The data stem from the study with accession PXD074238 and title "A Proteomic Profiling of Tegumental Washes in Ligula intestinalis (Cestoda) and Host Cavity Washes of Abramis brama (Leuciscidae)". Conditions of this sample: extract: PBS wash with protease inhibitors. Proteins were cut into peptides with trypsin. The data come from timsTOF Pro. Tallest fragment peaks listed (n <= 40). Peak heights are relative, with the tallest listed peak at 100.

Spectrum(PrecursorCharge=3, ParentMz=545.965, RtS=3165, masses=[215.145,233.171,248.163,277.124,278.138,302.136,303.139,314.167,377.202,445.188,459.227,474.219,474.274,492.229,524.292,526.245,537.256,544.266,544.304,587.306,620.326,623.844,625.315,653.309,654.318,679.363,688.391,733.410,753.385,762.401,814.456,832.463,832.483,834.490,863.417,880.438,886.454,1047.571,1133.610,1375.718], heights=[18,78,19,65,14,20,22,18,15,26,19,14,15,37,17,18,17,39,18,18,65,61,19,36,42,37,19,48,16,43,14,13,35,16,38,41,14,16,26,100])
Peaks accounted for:
248.16 y2 +TK
377.20 y3 +E
492.23 y4 +D
620.33 y5 +K
733.41 y6 +L
832.48 y7 +V
1133.61 y10 +SDV
623.84 y11^2 +I
1375.72 y12 +E
474.22 y4-H2O
814.46 y7-H2O
679.36 y12-H2O^2
753.39 y13-NH3^2
302.14 int(SDV)
Leading candidate: LFEISDVVLKDETK, confident, 99%
PTMs: none
Chemical formula: C74H122N16O25
Monoisotopic mass: 1634.8767 Da
Backbone bonds with an ion: 9 of 13
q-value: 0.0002
Order not shown by the fragments: L1-F2, S5-V7, T13-K14